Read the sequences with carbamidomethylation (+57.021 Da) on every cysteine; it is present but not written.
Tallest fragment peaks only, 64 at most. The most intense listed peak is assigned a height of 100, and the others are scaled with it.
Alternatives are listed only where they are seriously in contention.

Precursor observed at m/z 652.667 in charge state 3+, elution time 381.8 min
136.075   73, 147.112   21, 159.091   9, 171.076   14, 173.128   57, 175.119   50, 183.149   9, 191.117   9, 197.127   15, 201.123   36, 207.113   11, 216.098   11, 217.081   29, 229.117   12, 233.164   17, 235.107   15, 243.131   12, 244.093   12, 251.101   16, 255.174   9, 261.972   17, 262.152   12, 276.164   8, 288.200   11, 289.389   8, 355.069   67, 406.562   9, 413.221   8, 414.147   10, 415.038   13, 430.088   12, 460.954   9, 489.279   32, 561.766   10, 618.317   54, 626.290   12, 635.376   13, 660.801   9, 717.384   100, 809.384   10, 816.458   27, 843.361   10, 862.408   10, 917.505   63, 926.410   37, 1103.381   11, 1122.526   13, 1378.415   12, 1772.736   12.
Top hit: M[Oxidation]HELVNEGITVVENLSR
ID confidence: secure
Mods: oxidation on M1; Calculated monoisotopic mass: 1954.9782 Da; Explained intensity: 41%; Bond coverage: 10 of 16; Protein match: Syntaxin-binding protein 1 (TRIADDRAFT_20443, B3RPC7); Protein positions: 38-54; Measured neutral mass: 1954.979 Da; Order not shown by the fragments: M1-E3, L4-V5, N6-G8, N14-L15
Fragment matches: 175.119 -> y1; 262.152 -> y2; 489.279 -> y4; 618.317 -> y5; 717.384 -> y6; 816.458 -> y7; 917.505 -> y8; 414.147 -> b3; 626.290 -> b5; 926.410 -> b8; 862.408 -> b8-CH4SO; 1122.526 -> b10-H2O; 561.766 -> b10-H2O++

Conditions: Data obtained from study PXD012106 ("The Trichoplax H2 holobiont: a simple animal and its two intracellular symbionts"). In terms of species, the sample is from Trichoplax sp. H2. Sample conditions: material: whole animals. Proteolysis: trypsin. The spectra come from Q Exactive, and fragmentation was by HCD.